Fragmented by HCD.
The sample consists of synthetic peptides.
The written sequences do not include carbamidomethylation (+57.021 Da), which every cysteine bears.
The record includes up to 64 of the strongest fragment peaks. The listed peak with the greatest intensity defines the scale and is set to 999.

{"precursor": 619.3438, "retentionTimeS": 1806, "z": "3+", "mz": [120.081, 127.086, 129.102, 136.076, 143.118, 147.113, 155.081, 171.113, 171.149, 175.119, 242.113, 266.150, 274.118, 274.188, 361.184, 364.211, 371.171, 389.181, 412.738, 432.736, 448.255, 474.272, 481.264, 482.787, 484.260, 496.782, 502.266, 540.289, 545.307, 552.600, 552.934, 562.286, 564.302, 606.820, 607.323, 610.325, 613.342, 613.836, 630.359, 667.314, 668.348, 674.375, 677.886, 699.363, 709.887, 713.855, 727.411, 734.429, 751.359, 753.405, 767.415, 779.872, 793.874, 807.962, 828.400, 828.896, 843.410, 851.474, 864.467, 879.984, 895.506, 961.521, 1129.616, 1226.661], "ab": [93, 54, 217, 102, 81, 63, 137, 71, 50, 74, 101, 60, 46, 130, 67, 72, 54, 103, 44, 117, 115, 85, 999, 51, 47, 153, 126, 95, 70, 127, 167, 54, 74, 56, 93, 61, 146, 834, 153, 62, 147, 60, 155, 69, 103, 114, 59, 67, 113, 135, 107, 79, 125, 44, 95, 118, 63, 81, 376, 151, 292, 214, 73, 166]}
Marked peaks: 175.119 y1, 274.188 y2, 540.289 y4, 668.348 y5, 767.415 y6, 864.467 y7, 432.736 y7^2, 961.521 y8, 481.264 y8^2, 1129.616 y10, 1226.661 y11, 613.836 y11^2, 677.886 y12^2, 734.429 y13^2, 807.962 y14^2, 851.474 y15^2, 879.984 y16^2, 155.081 b2, 242.113 b3, 389.181 b4, 502.266 b5, 630.359 b6, 727.411 b7, 364.211 b7^2, 412.738 b8^2, 895.506 b9, 448.255 b9^2, 496.782 b10^2, 545.307 b11^2, 371.171 b4-18, 484.260 b5-18, 127.086 a2, 361.184 a4, 474.272 a5, 613.342 prec-18^3, 266.150 int. PPA, 120.081 immonium F
Hits:
#1 PGSFLKPPAPPVQHEVR: near certain
Modifications: none | Formula: C86H134N24O22 | Calculated monoisotopic mass: 1855.0105 Da | Precursor mass error: -0.5 ppm | Share of listed intensity explained: 71% | Observed mass: 1855.010 Da | Order not shown by the fragments: H14-E15